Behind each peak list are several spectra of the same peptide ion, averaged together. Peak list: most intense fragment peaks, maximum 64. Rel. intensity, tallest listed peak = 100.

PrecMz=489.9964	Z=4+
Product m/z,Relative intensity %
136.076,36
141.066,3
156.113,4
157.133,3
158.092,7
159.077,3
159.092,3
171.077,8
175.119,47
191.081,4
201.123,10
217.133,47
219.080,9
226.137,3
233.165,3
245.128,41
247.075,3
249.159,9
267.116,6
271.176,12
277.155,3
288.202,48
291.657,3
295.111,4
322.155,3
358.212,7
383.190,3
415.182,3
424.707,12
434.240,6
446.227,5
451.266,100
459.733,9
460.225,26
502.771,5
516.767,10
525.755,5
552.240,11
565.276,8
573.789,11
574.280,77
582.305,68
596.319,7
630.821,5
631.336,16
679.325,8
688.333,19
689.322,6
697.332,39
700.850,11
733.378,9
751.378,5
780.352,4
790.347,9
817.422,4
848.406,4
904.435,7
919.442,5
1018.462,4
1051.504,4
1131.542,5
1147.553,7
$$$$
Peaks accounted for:
| m/z | ion |
|---|---|
| 175.119 | y1 |
| 288.202 | y2 |
| 451.266 | y3 |
| 226.137 | y3++ |
| 582.305 | y4 |
| 291.657 | y4++ |
| 697.332 | y5 |
| 245.128 | b2 |
| 358.212 | b3 |
| 596.319 | b5 |
| 733.378 | b6 |
| 848.406 | b7 |
| 424.707 | b7++ |
| 919.442 | b8 |
| 460.225 | b8++ |
| 516.767 | b9++ |
| 1147.553 | b10 |
| 574.280 | b10++ |
| 383.190 | b10+++ |
| 630.821 | b11++ |
| 688.333 | b12++ |
| 158.092 | y1-NH3 |
| 271.176 | y2-NH3 |
| 434.240 | y3-NH3 |
| 565.276 | y4-NH3 |
| 679.325 | y5-H2O |
| 217.133 | a2 |
| 219.080 | int DM-CO |
| 247.075 | int DM |
| 249.159 | int YL-CO |
| 267.116 | int MY-CO |
| 277.155 | int YL |
| 295.111 | int MY |
| 415.182 | int N[Deamidated]ALD |
| 136.076 | immonium Y |
Rank 1: PFITHHN[Deamidated]ALDLDMYLR
Match probability: 99%
PTMs: deamidation on N7
Molecular formula: C89H133N23O25S
Calculated mass: 1955.9564 Da
Cleavages seen: 13 of 15
Order not fixed by the main ion series: P1-F2, T4-H5

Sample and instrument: Sample origin: Escherichia coli. Fragmentation was done with HCD.